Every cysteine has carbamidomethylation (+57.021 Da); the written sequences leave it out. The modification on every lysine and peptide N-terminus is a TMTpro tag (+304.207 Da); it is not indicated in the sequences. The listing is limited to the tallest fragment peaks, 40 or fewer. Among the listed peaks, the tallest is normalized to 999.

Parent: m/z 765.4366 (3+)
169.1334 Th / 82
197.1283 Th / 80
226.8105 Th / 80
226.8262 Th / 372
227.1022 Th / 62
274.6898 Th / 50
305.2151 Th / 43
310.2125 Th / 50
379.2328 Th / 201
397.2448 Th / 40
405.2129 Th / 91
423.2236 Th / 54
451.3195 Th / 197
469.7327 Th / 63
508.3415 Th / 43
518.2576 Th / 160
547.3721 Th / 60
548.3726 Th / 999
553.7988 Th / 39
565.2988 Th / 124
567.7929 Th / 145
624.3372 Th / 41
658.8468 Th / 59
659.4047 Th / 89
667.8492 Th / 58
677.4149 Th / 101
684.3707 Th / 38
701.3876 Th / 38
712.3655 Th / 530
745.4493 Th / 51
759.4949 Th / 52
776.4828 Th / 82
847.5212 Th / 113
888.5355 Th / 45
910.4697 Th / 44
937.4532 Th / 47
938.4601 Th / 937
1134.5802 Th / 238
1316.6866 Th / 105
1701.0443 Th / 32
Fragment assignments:
y(1): 451.3195
y(2): 548.3726
y(2)^2: 274.6898
y(3): 677.4149
y(4): 776.4828
y(5): 847.5212
b(2): 565.2988
b(3): 712.3655
b(5): 938.4601
b(7): 1134.5802
y(3)-18: 659.4047
b(9)-18: 1316.6866
a(3): 684.3707
a(5): 910.4697
int(PV-28): 169.1334
int(PV): 197.1283
int(PE): 227.1022
int(PVI): 310.2125
int(PVIS): 397.2448
int(PEPV): 423.2236
cleaved tag: 305.2151
Candidates, best first:
* MEFPEPVISIAVEPK (near certain, 99%)
Mods: only the fixed ones
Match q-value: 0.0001
Precursor neutral mass: 2293.288 Da
Order not fixed by the main ion series: M1-E2, P4-E5, P6-V7, I8-I10

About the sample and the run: The protease used was trypsin. Data were collected on Orbitrap Fusion Lumos.